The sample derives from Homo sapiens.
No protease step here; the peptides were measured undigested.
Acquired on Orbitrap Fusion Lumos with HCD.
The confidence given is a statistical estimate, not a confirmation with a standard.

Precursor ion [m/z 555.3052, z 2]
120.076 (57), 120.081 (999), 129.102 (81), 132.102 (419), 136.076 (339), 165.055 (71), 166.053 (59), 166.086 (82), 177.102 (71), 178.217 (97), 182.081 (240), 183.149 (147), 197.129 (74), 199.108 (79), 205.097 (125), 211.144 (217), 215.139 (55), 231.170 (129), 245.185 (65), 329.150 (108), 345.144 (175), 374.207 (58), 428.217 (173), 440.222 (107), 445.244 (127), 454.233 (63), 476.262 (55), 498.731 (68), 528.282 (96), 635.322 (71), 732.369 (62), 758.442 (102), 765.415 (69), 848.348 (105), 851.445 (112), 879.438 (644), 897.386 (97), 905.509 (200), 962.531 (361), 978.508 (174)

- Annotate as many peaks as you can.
  y1 = 132.102; y2 = 231.170; y6 = 758.442; y7 = 905.509; y8 = 962.531; b2 = 205.097; b7 = 879.438; b7++ = 440.222; b8 = 978.508; a2 = 177.102; a7 = 851.445; immonium F = 120.081

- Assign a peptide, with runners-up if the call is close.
  FGFERLEVL
Reliability: 99%